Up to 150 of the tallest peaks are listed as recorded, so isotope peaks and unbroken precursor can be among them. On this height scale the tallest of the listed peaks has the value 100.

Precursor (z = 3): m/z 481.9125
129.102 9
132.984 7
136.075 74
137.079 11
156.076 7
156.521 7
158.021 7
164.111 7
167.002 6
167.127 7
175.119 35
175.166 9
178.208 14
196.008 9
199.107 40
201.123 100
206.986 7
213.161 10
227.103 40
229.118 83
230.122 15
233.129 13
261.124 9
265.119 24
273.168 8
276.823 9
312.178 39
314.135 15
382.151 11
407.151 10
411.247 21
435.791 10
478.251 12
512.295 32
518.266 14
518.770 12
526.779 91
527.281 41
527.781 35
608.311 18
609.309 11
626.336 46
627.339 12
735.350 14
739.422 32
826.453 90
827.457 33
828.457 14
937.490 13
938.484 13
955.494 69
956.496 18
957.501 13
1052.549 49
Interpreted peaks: 175.119 is y1, 312.178 is y2, 411.247 is y3, 512.295 is y4, 626.336 is y5, 739.422 is y6, 826.453 is y7, 955.494 is y8, 478.251 is y8 2+, 1052.549 is y9, 526.779 is y9 2+, 608.311 is y10 2+, 229.118 is b2, 937.490 is y8-H2O, 518.266 is y9-NH3 2+, 201.123 is a2, 199.107 is int PE-CO, 227.103 is int PE, 233.129 is int YP-CO, 261.124 is int YP, 314.135 is int PES, 136.075 is Imm-Y, 137.079 is Imm-Y isotope, 230.122 is b2 isotope, 518.770 is y9-NH3 2+ isotope, 527.281 is y9 2+ isotope, 527.781 is y9 2+ 2nd isotope, 627.339 is y5 isotope, 827.457 is y7 isotope, 828.457 is y7 2nd isotope, 956.496 is y8 isotope, 957.501 is y8 2nd isotope
Putative IDs:
1) VEYPESLNTVHR: near certain
Elemental formula: C63H98N18O21 | Calculated monoisotopic mass: 1442.7154 Da | Matched intensity: 84% | Bond coverage: 10 of 11 | Source protein: VWFA domain-containing protein (Fjoh_2058, A5FI82) | Neutral mass: 1442.716 Da

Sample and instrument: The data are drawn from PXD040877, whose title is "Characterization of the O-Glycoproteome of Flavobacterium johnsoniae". Taxon: Flavobacterium johnsoniae UW101. Sample conditions: strain: UW101; extract: SDS-PAGE gel bands, trypsin digest. Proteolysis: trypsin. Instrument: Orbitrap Fusion Lumos.